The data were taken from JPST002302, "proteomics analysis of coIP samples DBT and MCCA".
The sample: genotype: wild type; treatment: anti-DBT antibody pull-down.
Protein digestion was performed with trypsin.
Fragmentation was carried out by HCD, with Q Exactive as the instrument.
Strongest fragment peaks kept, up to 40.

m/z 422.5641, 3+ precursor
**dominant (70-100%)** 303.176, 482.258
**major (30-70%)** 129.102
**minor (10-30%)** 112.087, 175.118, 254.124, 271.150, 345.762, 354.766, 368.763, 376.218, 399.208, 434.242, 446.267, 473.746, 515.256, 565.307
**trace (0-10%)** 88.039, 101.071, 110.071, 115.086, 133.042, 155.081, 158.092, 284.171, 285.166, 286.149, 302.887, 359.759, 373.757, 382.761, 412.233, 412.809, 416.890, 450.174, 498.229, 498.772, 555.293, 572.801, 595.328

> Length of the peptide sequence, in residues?
Residue count: 10.

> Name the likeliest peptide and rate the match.
1. NRQPVRPDQR - 0.99

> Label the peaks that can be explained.
303.176 = y2+ | 482.258 = b8++ | 399.208 = b3+ | 175.118 = y1+ | 515.256 = y4+ | 434.242 = y7++ | 112.087 = Imm-R-NH3 | 376.218 = b6++ | 473.746 = b8-NH3++ | 254.124 = b2-NH3+ | 271.150 = b2+ | 565.307 = int(PVRPD) | 286.149 = y2-NH3+ | 88.039 = Imm-D | 285.166 = y2-H2O+ | 595.328 = b5+ | 416.890 = p-NH3+++ | 158.092 = y1-NH3+ | 498.229 = y4-NH3+ | 101.071 = Imm-Q

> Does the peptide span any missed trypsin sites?
It contains 1, located after R2.

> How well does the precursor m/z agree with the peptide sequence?
By calculation the m/z is 422.5656, which means an error of -3.5 ppm.